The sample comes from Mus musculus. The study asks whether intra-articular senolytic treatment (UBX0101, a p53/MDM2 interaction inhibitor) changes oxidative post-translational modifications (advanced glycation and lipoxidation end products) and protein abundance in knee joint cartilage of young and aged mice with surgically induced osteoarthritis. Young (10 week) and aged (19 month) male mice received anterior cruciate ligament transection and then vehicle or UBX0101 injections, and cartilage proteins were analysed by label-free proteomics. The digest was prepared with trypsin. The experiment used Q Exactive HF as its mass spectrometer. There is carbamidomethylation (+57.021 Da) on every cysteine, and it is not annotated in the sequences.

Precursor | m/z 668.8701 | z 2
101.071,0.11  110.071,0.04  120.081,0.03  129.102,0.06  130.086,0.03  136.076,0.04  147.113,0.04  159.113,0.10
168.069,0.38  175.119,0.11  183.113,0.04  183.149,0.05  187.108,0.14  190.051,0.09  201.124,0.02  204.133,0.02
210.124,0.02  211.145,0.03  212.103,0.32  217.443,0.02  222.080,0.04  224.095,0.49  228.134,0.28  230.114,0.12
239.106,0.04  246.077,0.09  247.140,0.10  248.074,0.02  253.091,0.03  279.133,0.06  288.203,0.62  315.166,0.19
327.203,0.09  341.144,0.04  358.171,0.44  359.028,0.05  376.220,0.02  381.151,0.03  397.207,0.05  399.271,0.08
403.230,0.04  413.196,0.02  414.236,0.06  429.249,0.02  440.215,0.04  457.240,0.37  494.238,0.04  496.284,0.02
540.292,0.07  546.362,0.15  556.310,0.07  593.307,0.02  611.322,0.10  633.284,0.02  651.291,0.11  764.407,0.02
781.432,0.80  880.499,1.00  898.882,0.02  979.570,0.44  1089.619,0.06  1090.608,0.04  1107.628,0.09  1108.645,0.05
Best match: (carb)-SVQVVLGAHDLR - 0.85
PTMs: carbamylation on the N-terminus; Chemical formula: C57H97N19O18; Calculated monoisotopic mass: 1335.7259 Da; Precursor mass error: -0.2 ppm; Neutral mass: 1335.726 Da; Residues the ladder does not order: S1-V2, L6-G7
Peak labels:
imm(Q) 101.071
imm(H) 110.071
y1 175.119
b2-H2O 212.103
internal VQ 228.134
b2 230.114
internal HD 253.091
y2 288.203
internal VQV 327.203
b3-NH3 341.144
b3 358.171
internal GAHD 381.151
y3 403.230
a4 429.249
b4-NH3 440.215
b4 457.240
y4 540.292
b5 556.310
y5 611.322
y7-NH3 764.407
y7 781.432
y8 880.499
y9 979.570
y10-H2O 1089.619
y10-NH3 1090.608
y10 1107.628